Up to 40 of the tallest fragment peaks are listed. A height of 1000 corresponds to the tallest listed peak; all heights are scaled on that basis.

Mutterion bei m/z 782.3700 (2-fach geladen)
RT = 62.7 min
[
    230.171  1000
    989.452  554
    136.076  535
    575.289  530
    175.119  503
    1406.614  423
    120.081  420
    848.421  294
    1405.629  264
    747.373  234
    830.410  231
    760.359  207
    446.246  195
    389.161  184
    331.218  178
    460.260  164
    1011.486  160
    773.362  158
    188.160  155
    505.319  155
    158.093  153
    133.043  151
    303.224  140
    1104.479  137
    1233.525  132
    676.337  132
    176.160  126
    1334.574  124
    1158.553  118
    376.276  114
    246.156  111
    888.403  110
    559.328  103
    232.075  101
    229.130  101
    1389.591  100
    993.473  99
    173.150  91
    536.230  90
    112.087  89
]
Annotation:
- 175.119: y1 +R
- 246.156: y2 +A
- 888.403: y7
- 989.452: y8 +T
- 1104.479: y9 +D
- 1233.525: y10 +E
- 331.218: b1 +[TMT6plex]-T
- 460.260: b2 +E
- 575.289: b3 +D
- 676.337: b4 +T
- 747.373: b5 +A
- 848.421: b6 +T
- 1011.486: b7 +Y
- 1158.553: b8 +F
- 158.093: y1-NH3
- 229.130: y2-NH3
- 389.161: y3-NH3
- 536.230: y4-NH3
- 830.410: b6-H2O
- 993.473: b7-H2O
- 303.224: a1
- 773.362: p-H2O++
- 232.075: int. C[Carbamidomethyl]A
- 112.087: imm. R-NH3
- 120.081: imm. F
- 133.043: imm. C(cam)
- 136.076: imm. Y
- 230.171: whole tag
Match: [TMT6plex]-TEDTATYFC[Carbamidomethyl]AR
Match confidence: firm, 99%
Competing matches: none found
Mods: a TMT 6/10/11-plex tag on the N-terminus and carbamidomethylation on C9; Elemental formula: C64[13C]4H103N16[15N]O23S; Theoretical neutral mass: 1562.7238 Da; Mass error: +1.1 ppm; Matched intensity: 77%; Bonds covered: 10 of 10; Neutral mass: 1562.725 Da; Residues the ladder does not order: none

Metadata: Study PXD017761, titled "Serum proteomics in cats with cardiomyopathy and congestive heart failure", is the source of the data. Sample source (organism): Felis catus. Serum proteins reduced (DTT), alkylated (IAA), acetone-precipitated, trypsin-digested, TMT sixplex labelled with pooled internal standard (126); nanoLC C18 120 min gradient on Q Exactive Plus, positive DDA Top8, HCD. Sample conditions: material: serum. The enzyme used for digestion was trypsin.